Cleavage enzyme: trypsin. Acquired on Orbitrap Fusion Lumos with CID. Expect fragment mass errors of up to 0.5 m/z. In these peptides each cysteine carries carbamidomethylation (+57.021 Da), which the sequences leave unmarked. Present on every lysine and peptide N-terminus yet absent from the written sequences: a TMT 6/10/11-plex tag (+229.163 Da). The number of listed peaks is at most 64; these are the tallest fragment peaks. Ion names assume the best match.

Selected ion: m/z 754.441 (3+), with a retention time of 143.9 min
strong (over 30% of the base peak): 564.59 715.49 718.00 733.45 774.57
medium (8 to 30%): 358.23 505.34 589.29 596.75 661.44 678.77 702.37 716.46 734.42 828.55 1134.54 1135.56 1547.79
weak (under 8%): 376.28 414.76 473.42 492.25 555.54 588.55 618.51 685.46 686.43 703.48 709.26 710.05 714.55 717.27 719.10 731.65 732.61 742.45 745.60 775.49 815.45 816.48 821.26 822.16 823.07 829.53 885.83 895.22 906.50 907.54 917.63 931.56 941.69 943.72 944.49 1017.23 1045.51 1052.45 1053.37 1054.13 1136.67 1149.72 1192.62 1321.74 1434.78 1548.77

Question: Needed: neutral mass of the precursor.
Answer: It is 2260.301 Da, since (m/z − 1.00728) × 3 gives that value.

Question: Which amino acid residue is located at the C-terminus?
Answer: K = lysine.

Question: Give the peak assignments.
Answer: y1 = 376.28, y2 = 473.42, y4 = 917.63, y6^2+ = 564.59, y8^2+ = 678.77, b2 = 492.25, b5 = 906.50, b7 = 1134.54, b11^2+ = 895.22, y1-H2O = 358.23, b3-NH3 = 661.44, b5 isotope = 907.54, b7 isotope = 1135.56

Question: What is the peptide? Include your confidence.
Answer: FDWLDLDPLSKPK, high

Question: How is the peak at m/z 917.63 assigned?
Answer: It is y4 at m/z 917.63: the last 4 residues (SKPK), charge 1+.